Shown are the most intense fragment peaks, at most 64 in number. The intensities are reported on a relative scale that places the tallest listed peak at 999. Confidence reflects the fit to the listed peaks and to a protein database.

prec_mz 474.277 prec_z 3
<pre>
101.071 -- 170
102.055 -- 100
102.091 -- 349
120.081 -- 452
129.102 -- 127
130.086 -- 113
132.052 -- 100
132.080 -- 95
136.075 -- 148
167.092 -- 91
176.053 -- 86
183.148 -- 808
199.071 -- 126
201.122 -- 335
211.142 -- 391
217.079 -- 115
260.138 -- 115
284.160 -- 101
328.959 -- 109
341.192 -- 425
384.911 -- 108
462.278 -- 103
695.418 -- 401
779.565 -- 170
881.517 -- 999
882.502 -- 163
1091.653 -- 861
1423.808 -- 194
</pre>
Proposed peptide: ESIPLSVILQH(cam)K
Confidence: 0.40
Matched peaks:
- y7, 881.517
- y9, 1091.653
- internal IP-CO, 183.148
- y2, 341.192
- y5, 695.418
- internal IP, 211.142
- internal SI, 201.122
- Q immonium, 101.071
- y1-H2O, 129.102
- b2-H2O, 199.071
- b2, 217.079
- y1-NH3, 130.086
- a1, 102.055

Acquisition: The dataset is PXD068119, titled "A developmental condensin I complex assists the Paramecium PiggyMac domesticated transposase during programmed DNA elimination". Sample organism: Paramecium tetraurelia. Proteins were cut into peptides with trypsin. The spectra were recorded on timsTOF Pro 2.